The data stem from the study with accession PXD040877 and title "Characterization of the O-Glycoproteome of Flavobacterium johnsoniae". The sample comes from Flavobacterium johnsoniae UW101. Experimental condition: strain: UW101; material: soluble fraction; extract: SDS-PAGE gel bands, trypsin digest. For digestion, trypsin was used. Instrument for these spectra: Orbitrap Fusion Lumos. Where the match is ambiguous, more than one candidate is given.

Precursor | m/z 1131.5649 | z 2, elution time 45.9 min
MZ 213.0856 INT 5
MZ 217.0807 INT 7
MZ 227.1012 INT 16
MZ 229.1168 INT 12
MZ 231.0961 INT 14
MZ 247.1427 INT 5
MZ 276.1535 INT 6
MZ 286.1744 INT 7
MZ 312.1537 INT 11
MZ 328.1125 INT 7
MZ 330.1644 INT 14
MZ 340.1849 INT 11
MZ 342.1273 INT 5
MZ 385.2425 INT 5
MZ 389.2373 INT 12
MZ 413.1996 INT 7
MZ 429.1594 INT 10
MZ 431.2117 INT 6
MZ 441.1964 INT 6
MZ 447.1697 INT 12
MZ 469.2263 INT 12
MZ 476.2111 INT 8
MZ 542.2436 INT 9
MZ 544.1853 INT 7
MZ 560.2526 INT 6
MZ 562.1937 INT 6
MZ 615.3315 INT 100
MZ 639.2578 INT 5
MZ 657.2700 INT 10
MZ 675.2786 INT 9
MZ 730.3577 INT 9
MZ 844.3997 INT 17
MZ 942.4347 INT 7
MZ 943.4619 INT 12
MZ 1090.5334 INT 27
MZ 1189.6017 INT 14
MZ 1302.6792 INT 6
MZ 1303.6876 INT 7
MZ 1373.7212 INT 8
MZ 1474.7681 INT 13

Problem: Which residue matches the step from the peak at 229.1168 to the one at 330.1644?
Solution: The peaks are 101.0476 apart, matching threonine (T) with residue mass 101.0477.

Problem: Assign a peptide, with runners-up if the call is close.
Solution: LDTETDITALVFVNDPEIEK, very strong, 99%

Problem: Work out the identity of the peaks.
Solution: 213.0856 -> DP internal, 217.0807 -> DT internal, 227.1012 -> PE internal, 229.1168 -> b2, 231.0961 -> TE internal, 247.1427 -> VF internal, 276.1535 -> y2, 286.1744 -> ITA internal, 312.1537 -> b3-18, 330.1644 -> b3, 340.1849 -> PEI internal, 342.1273 -> DPE internal, 385.2425 -> TALV internal, 389.2373 -> y3, 431.2117 -> TDIT internal, 441.1964 -> b4-18, 447.1697 -> DTET internal, 469.2263 -> PEIE internal, 476.2111 -> FVND internal, 542.2436 -> b5-18, 560.2526 -> b5, 615.3315 -> y5, 657.2700 -> b6-18, 675.2786 -> b6, 730.3577 -> y6, 844.3997 -> y7, 942.4347 -> b9-18, 943.4619 -> y8, 1090.5334 -> y9, 1189.6017 -> y10, 1302.6792 -> y11, 1303.6876 -> y11 M+1, 1373.7212 -> y12, 1474.7681 -> y13